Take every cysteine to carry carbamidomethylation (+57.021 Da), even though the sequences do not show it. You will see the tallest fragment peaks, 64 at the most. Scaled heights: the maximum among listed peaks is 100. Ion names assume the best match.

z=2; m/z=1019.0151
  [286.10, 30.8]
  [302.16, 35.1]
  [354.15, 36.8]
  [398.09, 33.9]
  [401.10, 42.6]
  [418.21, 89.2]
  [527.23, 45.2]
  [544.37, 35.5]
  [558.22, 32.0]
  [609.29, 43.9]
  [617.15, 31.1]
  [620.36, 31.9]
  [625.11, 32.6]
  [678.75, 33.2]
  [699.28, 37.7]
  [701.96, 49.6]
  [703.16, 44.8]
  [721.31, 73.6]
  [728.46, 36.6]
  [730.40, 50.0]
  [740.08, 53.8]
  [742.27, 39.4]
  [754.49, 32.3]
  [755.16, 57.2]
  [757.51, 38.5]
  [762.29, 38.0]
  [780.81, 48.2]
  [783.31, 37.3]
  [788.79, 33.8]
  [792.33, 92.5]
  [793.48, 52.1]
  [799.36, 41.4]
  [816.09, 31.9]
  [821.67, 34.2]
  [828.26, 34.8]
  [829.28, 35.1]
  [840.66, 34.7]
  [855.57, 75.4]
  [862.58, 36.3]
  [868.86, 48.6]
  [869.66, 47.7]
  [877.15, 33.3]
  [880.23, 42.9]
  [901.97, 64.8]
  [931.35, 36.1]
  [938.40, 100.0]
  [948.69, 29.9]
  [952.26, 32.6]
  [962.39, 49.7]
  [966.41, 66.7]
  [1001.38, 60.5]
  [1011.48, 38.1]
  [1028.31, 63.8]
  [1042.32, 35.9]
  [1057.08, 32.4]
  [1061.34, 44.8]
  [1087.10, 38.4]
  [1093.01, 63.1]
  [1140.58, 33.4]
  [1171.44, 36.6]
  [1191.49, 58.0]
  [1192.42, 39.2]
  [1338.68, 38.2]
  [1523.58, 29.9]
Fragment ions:
m/z 418.21: y4
m/z 620.36: y6 +TT
m/z 721.31: y7 +T
m/z 792.33: y8 +A
m/z 962.39: y10 +AV
m/z 1191.49: y12 +TQ
m/z 1523.58: y15 +NFA
m/z 762.29: y15++
m/z 401.10: b4
m/z 829.28: b8-NH3
m/z 793.48: y8 M+1
m/z 1192.42: y12 M+1
Suggested sequence: ASQNLNFATQAVATTTPSSK
Conf.: likely
Lower-ranked matches: none
Observed mass: 2036.016 Da

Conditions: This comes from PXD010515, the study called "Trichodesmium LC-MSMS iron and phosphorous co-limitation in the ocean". Sample origin: Trichodesmium erythraeum IMS101. Sample details: strain: IMS101. The digesting enzyme was trypsin. Acquired on Orbitrap Fusion. Fragment masses are of low resolution, good to about 0.5 m/z.